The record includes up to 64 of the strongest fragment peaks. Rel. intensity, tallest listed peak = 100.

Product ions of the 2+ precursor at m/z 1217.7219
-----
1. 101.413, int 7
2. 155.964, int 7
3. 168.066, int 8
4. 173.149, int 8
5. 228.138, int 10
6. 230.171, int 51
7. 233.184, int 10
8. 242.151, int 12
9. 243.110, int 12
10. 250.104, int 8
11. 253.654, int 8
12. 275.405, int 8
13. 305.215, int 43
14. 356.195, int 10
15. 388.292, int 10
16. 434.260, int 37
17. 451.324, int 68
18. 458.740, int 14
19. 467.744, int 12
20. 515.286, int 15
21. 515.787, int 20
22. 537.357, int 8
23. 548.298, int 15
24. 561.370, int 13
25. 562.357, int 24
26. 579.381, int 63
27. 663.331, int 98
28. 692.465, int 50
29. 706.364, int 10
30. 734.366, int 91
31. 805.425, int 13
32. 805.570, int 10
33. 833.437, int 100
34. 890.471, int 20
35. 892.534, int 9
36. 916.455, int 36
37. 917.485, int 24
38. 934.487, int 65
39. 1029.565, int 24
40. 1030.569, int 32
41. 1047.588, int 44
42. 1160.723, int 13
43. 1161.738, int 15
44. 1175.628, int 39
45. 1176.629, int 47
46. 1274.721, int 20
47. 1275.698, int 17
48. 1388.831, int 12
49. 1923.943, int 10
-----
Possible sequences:
1) [TMTpro]-ENDAVTIQVLNQLIQK[TMTpro] (confidence 99%)
Modified residues: a TMTpro tag on the N-terminus and a TMTpro tag on K16
Monoisotopic mass: 2433.4088 Da
Backbone bonds with an ion: 10 of 15
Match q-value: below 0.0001
Protein's organism: Mus musculus
Annotated peaks: 451.32 (y1+); 579.38 (y2+); 692.47 (y3+); 434.26 (b1+); 548.30 (b2+); 663.33 (b3+); 734.37 (b4+); 833.44 (b5+); 934.49 (b6+); 1175.63 (b8+); 561.37 (y2-H2O+); 562.36 (y2-NH3+); 1029.57 (b7-H2O+); 228.14 (int(QV)); 242.15 (int(IQ)); 243.11 (int(NQ)); 356.20 (int(LNQ)); 305.22 (intact tag); 1176.63 (b8+ iso1)

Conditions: The sample originates from Mus musculus. Recorded for this sample: material: medial prefrontal cortex. Digested with trypsin. The instrument used was Orbitrap Fusion Lumos.